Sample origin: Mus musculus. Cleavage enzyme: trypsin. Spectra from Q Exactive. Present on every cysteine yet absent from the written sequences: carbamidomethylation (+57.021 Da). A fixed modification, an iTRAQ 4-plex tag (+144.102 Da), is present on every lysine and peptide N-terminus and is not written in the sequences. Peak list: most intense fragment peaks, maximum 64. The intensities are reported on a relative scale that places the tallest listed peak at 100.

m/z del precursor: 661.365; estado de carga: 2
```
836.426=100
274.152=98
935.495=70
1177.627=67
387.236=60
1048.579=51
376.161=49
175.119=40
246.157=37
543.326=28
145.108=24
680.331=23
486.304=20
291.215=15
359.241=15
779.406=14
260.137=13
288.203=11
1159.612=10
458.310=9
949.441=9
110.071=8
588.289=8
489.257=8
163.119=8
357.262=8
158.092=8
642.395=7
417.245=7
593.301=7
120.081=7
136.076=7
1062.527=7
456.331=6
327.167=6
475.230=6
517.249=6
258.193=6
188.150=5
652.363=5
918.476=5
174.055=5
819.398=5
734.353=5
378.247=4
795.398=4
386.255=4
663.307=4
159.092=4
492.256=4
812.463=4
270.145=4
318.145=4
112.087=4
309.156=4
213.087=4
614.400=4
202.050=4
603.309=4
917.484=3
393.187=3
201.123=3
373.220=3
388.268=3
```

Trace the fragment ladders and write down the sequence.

The neutral mass is 1320.715 Da for the 2+ precursor at m/z 661.365.

y series (read from the C-terminus; start 19.018, water plus a proton):
y1 175.119: +156.101 = R
y(n) 393.187: +218.068 = possibly A + M(+15.99), or M + S (order not shown)
y(n) 492.256: +99.069 = V
y(n) 593.301: +101.045 = T
y(n) 680.331: +87.030 = S
y(n) 779.406: +99.075 = V
y(n) 836.426: +57.020 = G
y(n) 935.495: +99.069 = V
y(n) 1048.579: +113.084 = L/I
Whole peptide (MH+) minus the last y ion: 273.14 = E with the terminal +144.10

b ladder (N-terminus first), start = proton (1.007):
b1 274.152: +273.145 = E with the terminal +144.10
b2 387.236: +113.084 = L/I
b3 486.304: +99.068 = V
b4 543.326: +57.022 = G
b5 642.395: +99.069 = V

That gives ELVGVSTV<218.068>R; these steps do not settle the rest. Any L could be I.

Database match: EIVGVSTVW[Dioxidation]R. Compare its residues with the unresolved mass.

The gap of 218.068 is W[Dioxidation], calculated 218.069.
Total: 1320.716 Da calculated, 1320.715 Da from the precursor.

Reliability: 90%
Peaks accounted for: 112.087 R-NH3 immonium; 145.108 cleaved tag; 158.092 y(1)-NH3; 159.092 W immonium; 175.119 y(1); 201.123 int TV; 246.157 a(1); 274.152 b(1); 318.145 int VW[Dioxidation]; 359.241 a(2); 376.161 y(2)-NH3; 387.236 b(2); 393.187 y(2); 458.310 a(3); 475.230 y(3)-NH3; 486.304 b(3); 492.256 y(3); 543.326 b(4); 593.301 y(4); 614.400 a(5); 642.395 b(5); 652.363 precursor-H2O^2+; 663.307 y(5)-NH3; 680.331 y(5); 779.406 y(6); 812.463 b(7)-H2O; 819.398 y(7)-NH3; 836.426 y(7); 917.484 y(8)-H2O; 918.476 y(8)-NH3; 935.495 y(8); 1048.579 y(9)